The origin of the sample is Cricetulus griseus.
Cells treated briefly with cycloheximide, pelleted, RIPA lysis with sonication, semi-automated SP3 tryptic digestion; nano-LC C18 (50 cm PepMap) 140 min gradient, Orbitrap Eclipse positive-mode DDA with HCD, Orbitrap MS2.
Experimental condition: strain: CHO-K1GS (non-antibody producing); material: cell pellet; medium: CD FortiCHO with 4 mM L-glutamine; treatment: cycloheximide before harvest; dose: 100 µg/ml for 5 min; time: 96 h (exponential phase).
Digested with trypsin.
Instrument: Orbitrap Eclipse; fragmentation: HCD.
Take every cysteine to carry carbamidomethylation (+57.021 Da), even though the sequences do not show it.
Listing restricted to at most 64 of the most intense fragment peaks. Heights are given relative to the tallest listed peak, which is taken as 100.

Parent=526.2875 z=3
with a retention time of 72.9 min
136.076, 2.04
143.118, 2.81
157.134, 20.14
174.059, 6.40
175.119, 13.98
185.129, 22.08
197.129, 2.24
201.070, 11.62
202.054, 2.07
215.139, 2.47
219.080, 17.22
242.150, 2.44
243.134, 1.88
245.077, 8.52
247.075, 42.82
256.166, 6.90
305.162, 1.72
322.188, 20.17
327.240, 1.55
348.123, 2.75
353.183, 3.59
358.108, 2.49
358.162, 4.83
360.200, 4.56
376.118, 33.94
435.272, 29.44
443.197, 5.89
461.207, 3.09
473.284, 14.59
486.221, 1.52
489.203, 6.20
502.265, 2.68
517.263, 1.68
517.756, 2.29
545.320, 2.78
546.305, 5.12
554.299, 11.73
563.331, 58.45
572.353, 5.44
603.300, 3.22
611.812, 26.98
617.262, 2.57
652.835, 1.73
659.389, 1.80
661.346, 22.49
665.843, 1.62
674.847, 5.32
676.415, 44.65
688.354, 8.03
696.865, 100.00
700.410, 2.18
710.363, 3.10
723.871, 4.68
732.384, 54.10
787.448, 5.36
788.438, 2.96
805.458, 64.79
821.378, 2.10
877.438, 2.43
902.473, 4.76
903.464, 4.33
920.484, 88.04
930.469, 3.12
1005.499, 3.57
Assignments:
y1	175.119
y3	360.200
y4	473.284
y5	572.353
y6	700.410
y11++	611.812
y12++	661.346
y13++	696.865
y14++	732.384
b2	185.129
b3	256.166
b9	877.438
b10	1005.499
y11-NH3++	603.300
y12-NH3++	652.835
y13-NH3++	688.354
y14-NH3++	723.871
a2	157.134
int AAV	242.150
Putative IDs: {"LAAVDATVNQVLANR + a sodium ion in place of a proton (+21.982 Da) (site open)": "90%"}
Measured neutral mass: 1575.841 Da